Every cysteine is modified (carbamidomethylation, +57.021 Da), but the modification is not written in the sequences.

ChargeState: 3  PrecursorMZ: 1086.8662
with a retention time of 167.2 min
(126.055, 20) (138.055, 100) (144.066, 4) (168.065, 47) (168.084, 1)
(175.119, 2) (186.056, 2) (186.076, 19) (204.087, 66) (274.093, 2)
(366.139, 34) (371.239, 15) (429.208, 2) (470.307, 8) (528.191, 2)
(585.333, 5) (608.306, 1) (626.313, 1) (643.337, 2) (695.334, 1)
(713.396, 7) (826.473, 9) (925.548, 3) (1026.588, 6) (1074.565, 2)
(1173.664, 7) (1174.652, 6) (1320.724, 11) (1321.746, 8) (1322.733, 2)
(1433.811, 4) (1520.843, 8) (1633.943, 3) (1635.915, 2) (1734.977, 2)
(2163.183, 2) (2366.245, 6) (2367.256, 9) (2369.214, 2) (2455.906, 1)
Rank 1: VSN[Glycan:HexNAc3Hex3]QTLSLFFTVLQDVPVR (highly likely)
Monoisotopic mass: 3257.5701 Da
Error: +2.0 ppm
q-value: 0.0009
Protein: Alpha-2-macroglobulin (A2M, P01023)
Neutral mass: 3257.577 Da
Residues the ladder does not order: V1-Q4, P17-V18
Annotation: 138.055 (HexNAc fragment oxonium), 144.066 (HexNAc fragment oxonium), 168.065 (HexNAc-2H2O oxonium), 175.119 (y1), 186.076 (HexNAc-H2O oxonium), 204.087 (HexNAc oxonium), 366.139 (HexHexNAc oxonium), 371.239 (y3), 429.208 (b4), 470.307 (y4), 528.191 (Hex2HexNAc oxonium), 585.333 (y5), 626.313 (b6-17), 643.337 (b6), 713.396 (y6), 826.473 (y7), 925.548 (y8), 1026.588 (y9), 1173.664 (y10), 1320.724 (y11), 1433.811 (y12), 1520.843 (y13), 1633.943 (y14), 1734.977 (y15), 2163.183 (Y0), 2366.245 (Y1), 2367.256 (Y1 isotope)

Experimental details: The sample was sourced from Homo sapiens. Recorded for this sample: material: L-PRF conditioned medium; extract: conditioned medium, 3 kDa ultrafiltration. The protease here was trypsin. Fragmentation by HCD; spectra measured on LTQ Orbitrap Elite.